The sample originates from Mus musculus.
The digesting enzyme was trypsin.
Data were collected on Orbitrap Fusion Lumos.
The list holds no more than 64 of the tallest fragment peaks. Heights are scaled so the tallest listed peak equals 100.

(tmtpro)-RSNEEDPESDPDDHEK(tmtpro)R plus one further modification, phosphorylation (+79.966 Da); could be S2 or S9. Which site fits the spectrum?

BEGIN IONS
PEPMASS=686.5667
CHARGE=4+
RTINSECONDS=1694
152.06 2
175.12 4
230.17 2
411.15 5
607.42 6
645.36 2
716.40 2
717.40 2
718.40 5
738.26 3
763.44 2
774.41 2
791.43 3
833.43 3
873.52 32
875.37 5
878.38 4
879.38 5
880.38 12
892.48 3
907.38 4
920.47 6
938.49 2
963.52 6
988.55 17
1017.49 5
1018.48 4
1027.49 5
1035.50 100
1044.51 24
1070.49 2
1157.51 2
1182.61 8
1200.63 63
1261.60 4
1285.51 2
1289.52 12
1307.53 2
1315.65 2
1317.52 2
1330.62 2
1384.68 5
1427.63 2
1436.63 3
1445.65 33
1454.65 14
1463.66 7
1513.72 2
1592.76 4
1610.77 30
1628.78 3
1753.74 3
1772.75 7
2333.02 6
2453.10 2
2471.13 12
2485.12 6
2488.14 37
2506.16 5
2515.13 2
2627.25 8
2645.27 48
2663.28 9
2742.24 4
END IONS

What is seen for b5 at 920.47, b6 at 1035.50 and b8 at 1261.60 fits S9 and does not fit S2. With the modification at S9, the peptide reads (tmtpro)-RSNEEDPES(ph)DPDDHEK(tmtpro)R.

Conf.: 0.99
Peak annotations: y1 = 175.12, y2 = 607.42, y4 = 873.52, y5 = 988.55, y7 = 1200.63, y8 = 1315.65, b4 = 791.43, b5 = 920.47, b6 = 1035.50, b8 = 1261.60, y7-H2O = 1182.61, y9-H3PO4 = 1384.68, y10-H3PO4 = 1513.72, y11-H3PO4 = 1610.77, b3-NH3 = 645.36, b4-NH3 = 774.41, b6-H2O = 1017.49, b6-NH3 = 1018.48, b9-H3PO4 = 1330.62, b10-H3PO4 = 1445.65, b13-H3PO4 = 1772.75, a4 = 763.44, a5 = 892.48